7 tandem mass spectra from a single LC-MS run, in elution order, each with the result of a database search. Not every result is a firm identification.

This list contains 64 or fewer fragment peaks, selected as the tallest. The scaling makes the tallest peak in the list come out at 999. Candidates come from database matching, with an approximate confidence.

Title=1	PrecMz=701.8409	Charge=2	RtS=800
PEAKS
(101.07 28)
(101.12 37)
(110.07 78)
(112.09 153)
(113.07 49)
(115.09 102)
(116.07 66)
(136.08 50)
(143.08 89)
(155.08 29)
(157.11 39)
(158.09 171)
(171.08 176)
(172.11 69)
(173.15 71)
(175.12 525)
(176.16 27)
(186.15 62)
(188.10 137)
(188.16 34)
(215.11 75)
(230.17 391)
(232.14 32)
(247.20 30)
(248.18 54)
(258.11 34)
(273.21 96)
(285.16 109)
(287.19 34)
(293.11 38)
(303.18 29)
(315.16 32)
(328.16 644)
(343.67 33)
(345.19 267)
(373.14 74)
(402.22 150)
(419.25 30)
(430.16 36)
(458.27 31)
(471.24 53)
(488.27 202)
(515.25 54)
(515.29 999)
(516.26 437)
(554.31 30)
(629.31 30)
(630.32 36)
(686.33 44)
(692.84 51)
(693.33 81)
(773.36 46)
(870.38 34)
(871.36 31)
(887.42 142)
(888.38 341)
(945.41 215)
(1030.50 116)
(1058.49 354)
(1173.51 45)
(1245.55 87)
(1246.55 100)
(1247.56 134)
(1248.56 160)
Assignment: [+229.1629]-DGNP[+15.9949]GSDGLP[+15.9949]GR
Probability correct: 0.75
Measured neutral mass: 1401.667 Da
Matched peaks:
175.12 y1
232.14 y2
458.27 y4
515.29 y5
630.32 y6
887.42 y9
345.19 b1
402.22 b2
516.26 b3
629.31 b4
686.33 b5
773.36 b6
888.38 b7
945.41 b8
1058.49 b9
157.11 y1-H2O
158.09 y1-NH3
215.11 y2-NH3
328.16 y3-NH3
870.38 b7-H2O
871.36 b7-NH3
488.27 a3
1030.50 a9
692.84 parent-H2O++
693.33 parent-NH3++
143.08 P[+15.9949]G-CO internal
171.08 P[+15.9949]G internal
258.11 P[+15.9949]GS internal
373.14 P[+15.9949]GSD internal
430.16 P[+15.9949]GSDG internal
112.09 R-NH3 immonium
230.17 cleaved tag

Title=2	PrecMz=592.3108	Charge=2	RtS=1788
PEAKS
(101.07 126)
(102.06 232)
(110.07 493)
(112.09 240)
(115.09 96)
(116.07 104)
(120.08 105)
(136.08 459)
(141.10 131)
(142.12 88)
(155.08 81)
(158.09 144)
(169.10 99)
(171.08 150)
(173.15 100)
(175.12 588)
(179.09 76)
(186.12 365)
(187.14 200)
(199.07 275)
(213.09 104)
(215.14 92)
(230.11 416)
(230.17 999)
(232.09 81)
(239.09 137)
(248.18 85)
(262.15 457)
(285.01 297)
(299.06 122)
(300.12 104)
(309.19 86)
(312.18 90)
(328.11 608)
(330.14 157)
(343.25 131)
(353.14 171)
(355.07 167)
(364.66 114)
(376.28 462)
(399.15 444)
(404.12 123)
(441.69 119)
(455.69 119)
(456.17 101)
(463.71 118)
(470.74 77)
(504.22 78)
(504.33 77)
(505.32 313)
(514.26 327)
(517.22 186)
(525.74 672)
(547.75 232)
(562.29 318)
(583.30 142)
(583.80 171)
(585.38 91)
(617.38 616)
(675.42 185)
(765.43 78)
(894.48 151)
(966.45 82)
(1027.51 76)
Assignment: unknown
Measured neutral mass: 1182.607 Da

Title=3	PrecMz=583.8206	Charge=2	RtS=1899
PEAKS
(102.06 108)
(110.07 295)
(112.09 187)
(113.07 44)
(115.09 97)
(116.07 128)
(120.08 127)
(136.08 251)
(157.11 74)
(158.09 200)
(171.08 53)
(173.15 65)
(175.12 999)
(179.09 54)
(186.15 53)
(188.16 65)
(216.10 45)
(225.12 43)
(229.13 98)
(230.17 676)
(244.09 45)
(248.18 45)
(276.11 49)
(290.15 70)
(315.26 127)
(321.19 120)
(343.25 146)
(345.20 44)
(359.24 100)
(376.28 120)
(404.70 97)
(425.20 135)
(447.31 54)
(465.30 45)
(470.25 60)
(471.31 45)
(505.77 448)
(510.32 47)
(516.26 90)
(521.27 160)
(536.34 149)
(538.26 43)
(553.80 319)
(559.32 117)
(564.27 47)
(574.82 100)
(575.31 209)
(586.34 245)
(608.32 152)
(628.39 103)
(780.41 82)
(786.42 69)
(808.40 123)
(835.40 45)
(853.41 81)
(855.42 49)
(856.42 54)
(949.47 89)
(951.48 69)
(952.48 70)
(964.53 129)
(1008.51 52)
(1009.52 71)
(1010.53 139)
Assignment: [+229.1629]-LQDAEIAR with a sodium ion in place of a proton (+21.982 Da) (unlocalised)
Probability correct: 0.90
Source protein: Protein S100-A6 (S100A6, P06703); Measured neutral mass: 1165.627 Da
Matched peaks:
175.12 y1
359.24 y3
343.25 b1
471.31 b2
586.34 b3
808.40 b5
157.11 y1-H2O
158.09 y1-NH3
229.13 y2-NH3
564.27 y5-NH3
315.26 a1
780.41 a5
574.82 parent-H2O++
575.31 parent-NH3++
112.09 R-NH3 immonium
230.17 cleaved tag

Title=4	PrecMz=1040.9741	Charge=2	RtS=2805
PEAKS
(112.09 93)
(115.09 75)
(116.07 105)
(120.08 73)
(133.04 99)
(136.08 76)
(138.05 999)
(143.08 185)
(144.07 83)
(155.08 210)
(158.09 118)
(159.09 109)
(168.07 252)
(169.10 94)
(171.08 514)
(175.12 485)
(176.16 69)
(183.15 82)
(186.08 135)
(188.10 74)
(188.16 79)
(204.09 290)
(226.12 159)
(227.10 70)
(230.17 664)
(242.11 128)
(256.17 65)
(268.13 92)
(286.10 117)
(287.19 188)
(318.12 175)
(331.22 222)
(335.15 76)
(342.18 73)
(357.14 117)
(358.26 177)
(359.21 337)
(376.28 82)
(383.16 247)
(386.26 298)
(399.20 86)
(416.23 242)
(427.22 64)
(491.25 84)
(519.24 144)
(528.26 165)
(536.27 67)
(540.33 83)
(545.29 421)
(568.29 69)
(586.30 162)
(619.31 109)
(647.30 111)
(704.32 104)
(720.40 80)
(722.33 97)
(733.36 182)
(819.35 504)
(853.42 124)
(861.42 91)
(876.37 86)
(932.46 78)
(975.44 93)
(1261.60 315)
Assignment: [+229.1629]-EC[+57.0215]QGN[+0.9840]GVWSGTEPIC[+57.0215]R via the M+1 peak
Probability correct: 0.90
Molecular formula: C83[13C]4H135N24[15N]O30S2; Explained intensity: 40%; Source protein: Complement C2 (C2, P06681); Measured neutral mass: 2079.934 Da (M+1 peak); Stretches of unproven order: W8-E12, P13-I14
Matched peaks:
175.12 y1
335.15 y2
545.29 y4
1261.60 y11
359.21 b1
519.24 b2
647.30 b3
704.32 b4
819.35 b5
876.37 b6
975.44 b7
158.09 y1-NH3
318.12 y2-NH3
528.26 y4-NH3
331.22 a1
491.25 a2
619.31 a3
112.09 R-NH3 immonium
133.04 C(cam) immonium
159.09 W immonium
230.17 cleaved tag

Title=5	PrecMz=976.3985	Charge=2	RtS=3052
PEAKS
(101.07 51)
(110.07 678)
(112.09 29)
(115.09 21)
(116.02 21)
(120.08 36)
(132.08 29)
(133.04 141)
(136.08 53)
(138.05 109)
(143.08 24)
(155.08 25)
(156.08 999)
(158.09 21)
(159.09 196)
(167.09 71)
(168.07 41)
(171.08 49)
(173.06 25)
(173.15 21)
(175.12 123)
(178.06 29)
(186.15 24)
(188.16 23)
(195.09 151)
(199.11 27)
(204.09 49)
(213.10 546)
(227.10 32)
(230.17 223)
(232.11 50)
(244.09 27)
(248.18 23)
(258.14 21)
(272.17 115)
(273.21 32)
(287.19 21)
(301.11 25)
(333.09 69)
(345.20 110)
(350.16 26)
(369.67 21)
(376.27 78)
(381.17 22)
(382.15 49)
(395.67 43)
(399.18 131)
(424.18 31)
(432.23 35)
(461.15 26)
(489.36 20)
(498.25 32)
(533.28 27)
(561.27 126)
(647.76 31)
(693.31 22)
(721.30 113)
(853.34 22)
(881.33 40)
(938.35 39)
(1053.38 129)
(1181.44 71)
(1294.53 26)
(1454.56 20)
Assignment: [+229.1629]-DSEC[+57.0215]C[+57.0215]GDQLC[+57.0215]VWGH
Probability correct: 0.99
Molecular formula: C76[13C]4H119N22[15N]O28S3; Mass error: -1.9 ppm; Explained intensity: 74%; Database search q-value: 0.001; Source protein: Dickkopf-related protein 3 (DKK3, Q9UBP4); Measured neutral mass: 1950.782 Da; Stretches of unproven order: none
Matched peaks:
156.08 y1
213.10 y2
399.18 y3
498.25 y4
345.20 b1
432.23 b2
561.27 b3
721.30 b4
881.33 b5
938.35 b6
1053.38 b7
1181.44 b8
1294.53 b9
1454.56 b10
195.09 y2-H2O
381.17 y3-H2O
533.28 a3
693.31 a4
853.34 a5
173.06 GD internal
244.09 DQ internal
301.11 GDQ internal
333.09 C[+57.0215]GD internal
461.15 C[+57.0215]GDQ internal
101.07 Q immonium
110.07 H immonium
133.04 C(cam) immonium
159.09 W immonium
230.17 cleaved tag

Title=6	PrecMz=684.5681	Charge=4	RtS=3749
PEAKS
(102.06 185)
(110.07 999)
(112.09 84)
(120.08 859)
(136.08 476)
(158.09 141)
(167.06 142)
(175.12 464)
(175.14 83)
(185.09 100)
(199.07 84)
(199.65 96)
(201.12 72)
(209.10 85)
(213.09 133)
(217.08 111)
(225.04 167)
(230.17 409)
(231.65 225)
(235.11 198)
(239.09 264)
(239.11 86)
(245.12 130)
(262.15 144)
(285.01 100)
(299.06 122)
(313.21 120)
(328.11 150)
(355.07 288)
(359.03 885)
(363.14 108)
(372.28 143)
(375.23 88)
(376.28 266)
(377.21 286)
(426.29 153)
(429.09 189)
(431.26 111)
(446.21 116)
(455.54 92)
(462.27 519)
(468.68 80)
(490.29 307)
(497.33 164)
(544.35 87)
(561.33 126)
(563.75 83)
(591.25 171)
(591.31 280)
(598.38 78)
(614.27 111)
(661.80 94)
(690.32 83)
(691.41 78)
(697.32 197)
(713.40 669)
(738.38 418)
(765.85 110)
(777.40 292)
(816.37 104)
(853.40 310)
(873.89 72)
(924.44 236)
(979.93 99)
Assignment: no peptide assigned
Measured neutral mass: 2734.243 Da

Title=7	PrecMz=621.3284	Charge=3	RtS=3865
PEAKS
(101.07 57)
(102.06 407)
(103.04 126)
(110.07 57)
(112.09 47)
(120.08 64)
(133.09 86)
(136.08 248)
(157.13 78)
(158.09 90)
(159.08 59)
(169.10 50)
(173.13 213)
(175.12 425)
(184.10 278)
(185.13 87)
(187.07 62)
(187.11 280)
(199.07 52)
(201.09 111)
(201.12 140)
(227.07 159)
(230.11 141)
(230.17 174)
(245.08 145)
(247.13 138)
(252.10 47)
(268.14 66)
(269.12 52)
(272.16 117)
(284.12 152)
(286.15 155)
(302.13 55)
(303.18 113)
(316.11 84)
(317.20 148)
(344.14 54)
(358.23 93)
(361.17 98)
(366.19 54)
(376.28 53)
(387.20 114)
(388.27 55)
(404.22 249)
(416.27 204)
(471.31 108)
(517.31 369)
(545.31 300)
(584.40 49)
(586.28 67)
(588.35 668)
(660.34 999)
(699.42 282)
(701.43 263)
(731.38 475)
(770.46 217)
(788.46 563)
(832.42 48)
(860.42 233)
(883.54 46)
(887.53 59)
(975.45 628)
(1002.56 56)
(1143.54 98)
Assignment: [+229.1629]-SVEDAQ[+0.9840]DVSLALTQR
Probability correct: 0.99
Molecular formula: C75[13C]4H133N20[15N]O30; Mass error: +0.1 ppm; Explained intensity: 82%; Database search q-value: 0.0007; Source protein: Collagen alpha-3(VI) chain (COL6A3, P12111); Measured neutral mass: 1860.963 Da; Stretches of unproven order: none
Matched peaks:
175.12 y1
303.18 y2
404.22 y3
517.31 y4
588.35 y5
701.43 y6
788.46 y7
887.53 y8
1002.56 y9
317.20 b1
416.27 b2
545.31 b3
660.34 b4
731.38 b5
860.42 b6
975.45 b7
158.09 y1-NH3
286.15 y2-NH3
387.20 y3-NH3
770.46 y7-H2O
1143.54 b9-H2O
388.27 a2
832.42 a6
157.13 LA-CO internal
159.08 DA-CO internal
169.10 VS-H2O internal
173.13 SL-CO internal
185.13 LA internal
187.07 DA internal
187.11 VS internal
201.09 AQ[+0.9840] internal
201.12 SL internal
227.07 ED-H2O internal
230.11 TQ internal
245.08 ED internal
272.16 SLA internal
284.12 DVS-H2O internal
302.13 DVS internal
316.11 EDA internal
344.14 VED internal
101.07 Q immonium
102.06 E immonium
112.09 R-NH3 immonium
230.17 cleaved tag

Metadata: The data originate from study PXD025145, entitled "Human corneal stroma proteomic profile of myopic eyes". Biological source: Homo sapiens. Cross-sectional case-control study comparing the corneal stroma proteome of eyes with low versus high myopia, using lenticules removed during small incision lenticule extraction surgery. Nine eyes per group were pooled into three mixtures per group, labelled with TMT and analysed together in one multiplex split into fractions; key proteins were validated by PRM. Sample conditions: run type: fraction series; material: corneal stroma tissue (surgical lenticule); clinical group: myopia; tmt channels: low myopia (3 pools) and high myopia (3 pools); fraction: fraction 2. Digestion was done with trypsin. The peptide ions were fragmented by HCD; the mass spectrometer was Q Exactive.